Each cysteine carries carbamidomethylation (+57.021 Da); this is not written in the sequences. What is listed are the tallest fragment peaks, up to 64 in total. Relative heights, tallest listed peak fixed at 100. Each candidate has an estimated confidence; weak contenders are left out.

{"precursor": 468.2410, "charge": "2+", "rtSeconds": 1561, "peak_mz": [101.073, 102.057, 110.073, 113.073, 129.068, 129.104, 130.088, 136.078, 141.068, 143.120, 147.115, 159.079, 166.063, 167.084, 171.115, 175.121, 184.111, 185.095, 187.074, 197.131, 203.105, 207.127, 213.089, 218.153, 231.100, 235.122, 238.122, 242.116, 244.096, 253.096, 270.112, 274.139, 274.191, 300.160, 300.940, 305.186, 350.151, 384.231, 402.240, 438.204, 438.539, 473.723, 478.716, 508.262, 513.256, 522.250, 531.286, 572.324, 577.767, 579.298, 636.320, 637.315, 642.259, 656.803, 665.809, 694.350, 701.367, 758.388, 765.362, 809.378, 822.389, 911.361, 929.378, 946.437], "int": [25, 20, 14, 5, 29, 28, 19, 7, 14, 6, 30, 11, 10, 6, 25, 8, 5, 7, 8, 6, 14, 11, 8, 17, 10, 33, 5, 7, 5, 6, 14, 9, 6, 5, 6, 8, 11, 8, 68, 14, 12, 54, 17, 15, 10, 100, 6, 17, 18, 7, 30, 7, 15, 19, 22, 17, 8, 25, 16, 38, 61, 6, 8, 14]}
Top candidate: IGEGASM[Oxidation]VR
Confidence: 0.99
Next best: -
Modified residues: oxidation on M7
Elemental formula: C37H66N12O14S
Calculated mass: 934.4542 Da
Precursor error: +14.1 ppm
Explained intensity: 23%
Bond coverage: 7 of 8
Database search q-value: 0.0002
From protein: Pyridoxal 5'-phosphate synthase subunit PdxS (pdxS, A0AAW9K287)
Species: Carnobacterium maltaromaticum
Residues the ladder does not order: S6-M7
Explained peaks:
175.121	y1
274.191	y2
508.262	y4
579.298	y5
636.320	y6
765.362	y7
822.389	y8
171.115	b2
300.160	b3
572.324	y6-CH4SO
701.367	y7-CH4SO
758.388	y8-CH4SO
143.120	a2
102.057	imm. E

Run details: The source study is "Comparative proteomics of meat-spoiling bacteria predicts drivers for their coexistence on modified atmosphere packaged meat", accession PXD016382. Sample conditions: material: bacterial cells; medium: meat simulation medium; time: exponential growth phase. Proteolysis was carried out with trypsin. Tandem mass spectra were obtained on Q Exactive HF-X by means of HCD fragmentation.